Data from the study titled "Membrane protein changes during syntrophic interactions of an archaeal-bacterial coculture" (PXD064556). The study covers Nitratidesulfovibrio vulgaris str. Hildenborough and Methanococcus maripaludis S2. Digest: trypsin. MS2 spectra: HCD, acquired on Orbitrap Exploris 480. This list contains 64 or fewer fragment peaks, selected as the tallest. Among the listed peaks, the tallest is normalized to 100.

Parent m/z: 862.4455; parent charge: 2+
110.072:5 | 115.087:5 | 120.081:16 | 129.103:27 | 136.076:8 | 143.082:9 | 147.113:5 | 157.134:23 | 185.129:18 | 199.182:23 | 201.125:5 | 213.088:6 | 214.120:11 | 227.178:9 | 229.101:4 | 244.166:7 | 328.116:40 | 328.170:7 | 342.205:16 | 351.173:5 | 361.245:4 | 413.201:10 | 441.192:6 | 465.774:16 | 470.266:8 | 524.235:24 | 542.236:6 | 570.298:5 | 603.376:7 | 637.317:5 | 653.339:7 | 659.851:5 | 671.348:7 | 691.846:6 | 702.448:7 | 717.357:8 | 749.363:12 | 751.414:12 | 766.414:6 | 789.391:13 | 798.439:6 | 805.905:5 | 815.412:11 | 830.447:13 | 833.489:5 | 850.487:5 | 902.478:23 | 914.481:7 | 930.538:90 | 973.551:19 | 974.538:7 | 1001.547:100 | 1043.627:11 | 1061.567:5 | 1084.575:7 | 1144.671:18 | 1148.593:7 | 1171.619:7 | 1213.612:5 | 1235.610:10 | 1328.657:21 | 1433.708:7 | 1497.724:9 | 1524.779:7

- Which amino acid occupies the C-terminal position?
  Lysine, symbol K.

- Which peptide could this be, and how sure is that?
  IIDFSSFVHDVLGM(+15.99)K (confidence 99%)

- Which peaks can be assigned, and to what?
  147.113: y1 +K, 351.173: y3 +GM(+15.99), 815.412: y7, 914.481: y8 +V, 1061.567: y9 +F, 1148.593: y10 +S, 1235.610: y11 +S, 691.846: y12²⁺ +F, 1497.724: y13 +D, 749.363: y13²⁺, 805.905: y14²⁺ +I, 227.178: b2 +II, 342.205: b3 +D, 789.391: b14²⁺, 129.103: y1-H2O, 751.414: y7-CH4SO, 850.487: y8-CH4SO, 1171.619: y11-CH4SO, 659.851: y12-CH4SO²⁺, 199.182: a2, 830.447: prec-CH4SO²⁺, 110.072: imm(H), 120.081: imm(F)
Probable second peptide in the scan: AFIERGDLVPDDITIPMVLETLK/3 at m/z 862.47, with 361.245: y3, 603.376: y5, 702.448: y6, 833.489: y7, 902.478: b8, 930.538: y8, 1001.547: b9, 1043.627: y9, 1144.671: y10, 1328.657: b12